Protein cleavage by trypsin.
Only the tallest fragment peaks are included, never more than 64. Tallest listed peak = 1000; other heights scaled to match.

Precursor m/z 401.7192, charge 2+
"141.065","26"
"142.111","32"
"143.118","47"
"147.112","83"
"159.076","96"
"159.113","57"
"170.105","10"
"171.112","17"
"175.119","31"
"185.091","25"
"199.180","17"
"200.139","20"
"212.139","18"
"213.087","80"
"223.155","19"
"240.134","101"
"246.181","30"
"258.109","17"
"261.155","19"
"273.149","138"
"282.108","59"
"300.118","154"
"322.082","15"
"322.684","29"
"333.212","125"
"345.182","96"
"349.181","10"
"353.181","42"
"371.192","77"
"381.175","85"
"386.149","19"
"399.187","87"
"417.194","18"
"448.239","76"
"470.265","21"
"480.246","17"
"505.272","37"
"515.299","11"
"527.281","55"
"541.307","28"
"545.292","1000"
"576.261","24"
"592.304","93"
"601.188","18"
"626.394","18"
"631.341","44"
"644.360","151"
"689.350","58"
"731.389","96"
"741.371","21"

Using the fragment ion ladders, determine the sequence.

Taking the precursor at m/z 401.7192 with its charge of 2+, we get a neutral mass of 801.424 Da.

y ladder from the C-terminus, baseline water + proton = 19.018:
y1 147.112: +128.094 = K
y2 246.181: +99.069 = V
y3 333.212: +87.031 = S
y4 448.239: +115.027 = D
y5 545.292: +97.053 = P
y6 644.360: +99.068 = V
y7 731.389: +87.029 = S
Difference between MH+ and the last y ion: 71.04 = A

ASVPDSVK is the matched peptide, and its calculated mass is 801.423 Da.

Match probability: 0.99
Assignments: 147.11: y1 | 246.18: y2 | 333.21: y3 | 448.24: y4 | 545.29: y5 | 273.15: y5^2 | 644.36: y6 | 322.68: y6^2 | 731.39: y7 | 159.08: b2 | 527.28: y5-H2O | 141.07: b2-H2O | 240.13: b3-H2O | 185.09: internal PD-CO | 213.09: internal PD | 282.11: internal PDS-H2O | 300.12: internal PDS | 399.19: internal SVPD